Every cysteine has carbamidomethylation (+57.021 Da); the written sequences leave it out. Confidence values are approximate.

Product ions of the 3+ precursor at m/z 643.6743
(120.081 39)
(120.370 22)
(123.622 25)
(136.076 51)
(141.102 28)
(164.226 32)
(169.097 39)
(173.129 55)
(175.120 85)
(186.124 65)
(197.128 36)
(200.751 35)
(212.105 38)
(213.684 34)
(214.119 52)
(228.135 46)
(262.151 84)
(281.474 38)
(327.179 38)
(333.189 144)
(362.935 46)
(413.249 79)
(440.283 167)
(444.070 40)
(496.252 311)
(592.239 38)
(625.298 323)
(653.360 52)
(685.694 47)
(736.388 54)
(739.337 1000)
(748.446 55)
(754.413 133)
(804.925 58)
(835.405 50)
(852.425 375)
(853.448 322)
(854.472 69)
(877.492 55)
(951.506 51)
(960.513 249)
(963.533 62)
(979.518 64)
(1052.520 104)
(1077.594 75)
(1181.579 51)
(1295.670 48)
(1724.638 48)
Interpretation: (pyro)-QLPAGGKLETVLNEYASR (very strong, 99%)
Mods: cyclisation to pyroglutamate on the N-terminus; Bonds covered: 10 of 17
Peak identities:
y6: 739.337
y7: 852.425
y5: 625.298
y4: 496.252
b10-H2O: 960.513
y3: 333.189
y1: 175.120
y2: 262.151
b11: 1077.594
int(GK): 186.124
b9: 877.492
b8: 748.446
y8: 951.506
y10: 1181.579
immonium Y: 136.076
y7-NH3: 835.405
int(LN): 228.135
int(PA): 169.097
a2: 197.128
int(PA-CO): 141.102

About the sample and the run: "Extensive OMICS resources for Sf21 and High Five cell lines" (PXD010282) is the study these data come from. Species in the dataset: Spodoptera frugiperda and Trichoplusia ni. Enzyme: trypsin. Peaks come from MaxQuant's processed lists, in which most multiply charged fragments are given as 1+.